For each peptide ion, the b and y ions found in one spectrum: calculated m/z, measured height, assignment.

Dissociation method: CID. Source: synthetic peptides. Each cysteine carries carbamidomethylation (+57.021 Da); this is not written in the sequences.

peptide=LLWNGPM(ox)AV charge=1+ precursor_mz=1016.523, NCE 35
790.355:1000 (y7+)
899.444:492 (b8+)
433.212:480 (y4+)
490.233:468 (y5+)
604.276:460 (y6+)
828.407:114 (b7+)
584.319:58 (b5+)
527.298:44 (b4+)
903.439:40 (y8+)
413.255:39 (b3+)
336.159:19 (y3+)
681.372:17 (b6+)

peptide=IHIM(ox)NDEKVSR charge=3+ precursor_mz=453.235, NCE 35
554.277:1000 (y9++)
251.150:331 (b2+)
309.682:232 (y5++)
740.340:209 (b6+)
497.735:205 (y8++)
361.219:157 (y3+)
622.806:95 (y10++)
364.234:68 (b3+)
262.151:66 (y2+)
489.314:59 (y4+)
245.161:37 (y4++)
869.382:27 (b7+)
499.242:24 (b8++)
847.427:24 (y7+)
618.357:23 (y5+)
424.217:23 (y7++)
370.673:21 (b6++)
511.270:16 (b4+)
175.119:16 (y1+)
435.195:16 (b7++)
367.196:12 (y6++)
548.776:11 (b9++)
625.313:8 (b5+)
733.384:7 (y6+)
313.160:5 (b5++)
592.292:5 (b10++)
181.113:2 (y3++)
256.138:2 (b4++)
994.462:2 (y8+)
997.477:1 (b8+)
1107.546:1 (y9+)

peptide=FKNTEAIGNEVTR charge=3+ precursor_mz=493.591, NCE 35
675.342:1000 (y6+)
402.716:656 (b7++)
691.341:463 (b6+)
375.235:431 (y3+)
552.770:347 (b10++)
394.717:344 (y7++)
618.321:285 (y5+)
804.425:238 (b7+)
276.167:228 (y2+)
276.171:228 (b2+)
338.175:209 (y6++)
431.227:187 (b8++)
504.278:182 (y4+)
602.302:155 (y11++)
602.304:155 (b11++)
346.174:153 (b6++)
620.304:140 (b5+)
430.235:133 (y8++)
309.664:81 (y5++)
788.426:68 (y7+)
861.446:62 (b8+)
310.656:60 (b5++)
652.828:57 (b12++)
666.349:50 (y12++)
545.280:50 (y10++)
175.119:40 (y1+)
390.214:29 (b3+)
859.463:25 (y8+)
975.489:10 (b9+)
188.121:7 (y3++)
252.642:7 (y4++)
988.506:2 (y9+)
1104.532:2 (b10+)
494.757:1 (y9++)
246.134:1 (b4++)
491.261:1 (b4+)
1089.553:1 (y10+)

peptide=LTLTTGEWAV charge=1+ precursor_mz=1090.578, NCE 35
973.499:1000 (b9+)
902.462:686 (b8+)
662.314:245 (y6+)
716.383:184 (b7+)
876.446:178 (y8+)
763.362:169 (y7+)
587.340:40 (b6+)
561.267:22 (y5+)
530.318:20 (b5+)
375.203:16 (y3+)
504.245:15 (y4+)
429.271:13 (b4+)
328.223:3 (b3+)

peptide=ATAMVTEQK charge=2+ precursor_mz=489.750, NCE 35
474.238:1000 (b5+)
604.330:847 (y5+)
505.262:815 (y4+)
806.408:681 (y7+)
404.214:454 (y3+)
735.371:450 (y6+)
832.387:435 (b8+)
375.170:400 (b4+)
244.129:304 (b3+)
173.092:284 (b2+)
403.707:236 (y7++)
147.113:214 (y1+)
454.231:199 (y8++)
575.286:187 (b6+)
275.171:173 (y2+)
704.328:93 (b7+)
368.189:45 (y6++)
253.134:34 (y4++)
907.455:16 (y8+)

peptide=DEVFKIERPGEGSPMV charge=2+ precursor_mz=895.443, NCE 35
773.350:1000 (y8+)
773.408:1000 (y14++)
1171.578:935 (y11+)
1171.611:935 (b10+)
1017.536:749 (b8+)
1058.494:748 (y10+)
837.930:542 (y15++)
929.451:484 (y9+)
836.904:453 (b15++)
723.874:313 (y13++)
732.393:303 (b6+)
1444.707:270 (b13+)
1300.653:265 (b11+)
1299.673:249 (y12+)
861.435:205 (b7+)
650.340:202 (y12++)
650.830:202 (b11++)
346.180:166 (y3+)
344.145:160 (b3+)
1446.741:124 (y13+)
722.857:99 (b13++)
491.214:85 (b4+)
771.383:71 (b14++)
1357.675:54 (b12+)
619.276:49 (y6+)
619.309:49 (b5+)
679.341:44 (b12++)
490.233:23 (y5+)
433.212:23 (y4+)
1114.589:16 (b9+)
676.297:14 (y7+)
509.272:9 (b8++)
1545.809:8 (y14+)
586.292:7 (y11++)
586.309:7 (b10++)
465.229:3 (y9++)
245.077:1 (b2+)
1672.800:1 (b15+)
249.127:1 (y2+)
1674.852:1 (y15+)

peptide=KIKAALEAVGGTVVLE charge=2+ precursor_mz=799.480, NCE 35
725.953:1000 (b15++)
924.588:703 (b9+)
669.411:650 (b14++)
619.877:396 (b13++)
754.482:304 (b7+)
825.519:237 (b8+)
1238.747:236 (b13+)
625.440:180 (b6+)
1337.815:173 (b14+)
674.372:133 (y7+)
1038.631:119 (b11+)
981.609:110 (b10+)
512.355:105 (b5+)
735.432:102 (y15++)
773.440:97 (y8+)
570.343:97 (b12++)
1139.678:95 (b12+)
844.477:80 (y9+)
973.520:59 (y10+)
441.318:47 (b4+)
617.350:45 (y6+)
261.145:45 (y2+)
360.213:42 (y3+)
519.819:41 (b11++)
1356.773:39 (y14+)
1086.604:33 (y11+)
370.281:31 (b3+)
560.329:28 (y5+)
459.281:24 (y4+)
678.890:20 (y14++)
1228.678:19 (y13+)
1469.857:19 (y15+)
242.186:19 (b2+)
413.263:18 (b8++)
491.308:18 (b10++)
1157.641:17 (y12+)
1450.899:12 (b15+)

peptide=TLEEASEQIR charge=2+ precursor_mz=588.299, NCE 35
961.458:1000 (y8+)
632.336:883 (y5+)
832.416:627 (y7+)
703.373:552 (y6+)
481.233:417 (y8++)
545.304:383 (y4+)
544.261:317 (b5+)
473.224:300 (b4+)
215.139:299 (b2+)
416.262:280 (y3+)
1001.479:240 (b9+)
288.203:208 (y2+)
344.182:191 (b3+)
760.336:109 (b7+)
888.395:105 (b8+)
175.119:104 (y1+)
631.293:104 (b6+)
537.775:28 (y9++)
352.190:25 (y6++)
316.672:15 (y5++)
1074.543:5 (y9+)

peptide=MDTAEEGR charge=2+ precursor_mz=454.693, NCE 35
662.310:1000 (y6+)
490.226:565 (y4+)
247.075:475 (b2+)
561.263:370 (y5+)
419.159:359 (b4+)
777.337:345 (y7+)
331.659:335 (y6++)
348.122:204 (b3+)
361.183:192 (y3+)
232.140:124 (y2+)
548.202:92 (b5+)
677.245:53 (b6+)
175.119:48 (y1+)
389.172:33 (y7++)
734.266:16 (b7+)
281.135:14 (y5++)